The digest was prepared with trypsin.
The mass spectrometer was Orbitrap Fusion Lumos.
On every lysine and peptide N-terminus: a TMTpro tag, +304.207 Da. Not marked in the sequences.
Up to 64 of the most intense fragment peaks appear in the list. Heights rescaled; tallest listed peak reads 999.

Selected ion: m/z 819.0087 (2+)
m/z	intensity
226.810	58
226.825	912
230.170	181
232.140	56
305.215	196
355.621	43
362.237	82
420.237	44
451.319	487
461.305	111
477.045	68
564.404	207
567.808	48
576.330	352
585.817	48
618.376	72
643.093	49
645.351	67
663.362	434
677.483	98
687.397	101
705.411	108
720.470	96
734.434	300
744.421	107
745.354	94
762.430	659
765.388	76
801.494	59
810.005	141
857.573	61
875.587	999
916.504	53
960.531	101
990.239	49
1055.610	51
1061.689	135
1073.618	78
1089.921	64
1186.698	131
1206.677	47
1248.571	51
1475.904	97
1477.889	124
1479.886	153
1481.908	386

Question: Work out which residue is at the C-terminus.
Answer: Lysine, i.e. K.

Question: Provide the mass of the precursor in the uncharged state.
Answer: Applying (m/z − 1.00728) × 2 yields 1636.003 Da.

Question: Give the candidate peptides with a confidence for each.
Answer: GVDSVPTLLK - high

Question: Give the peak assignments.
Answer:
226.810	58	none
226.825	912	none
230.170	181	none
232.140	56	none
305.215	196	whole tag
355.621	43	none
362.237	82	b1
420.237	44	none
451.319	487	y1
461.305	111	b2
477.045	68	none
564.404	207	y2
567.808	48	none
576.330	352	b3
585.817	48	none
618.376	72	none
643.093	49	none
645.351	67	b4-H2O
663.362	434	b4
677.483	98	y3
687.397	101	none
705.411	108	none
720.470	96	none
734.434	300	a5
744.421	107	b5-H2O
745.354	94	none
762.430	659	b5
765.388	76	none
801.494	59	none
810.005	141	p-H2O^2
857.573	61	y5-H2O
875.587	999	y5
916.504	53	none
960.531	101	b7
990.239	49	none
1055.610	51	b8-H2O
1061.689	135	y7
1073.618	78	b8
1089.921	64	none
1186.698	131	b9
1206.677	47	none
1248.571	51	none
1475.904	97	none
1477.889	124	none
1479.886	153	none
1481.908	386	none

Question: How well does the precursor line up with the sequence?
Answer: Using the theoretical m/z of 819.0101, one obtains an error of -1.7 ppm.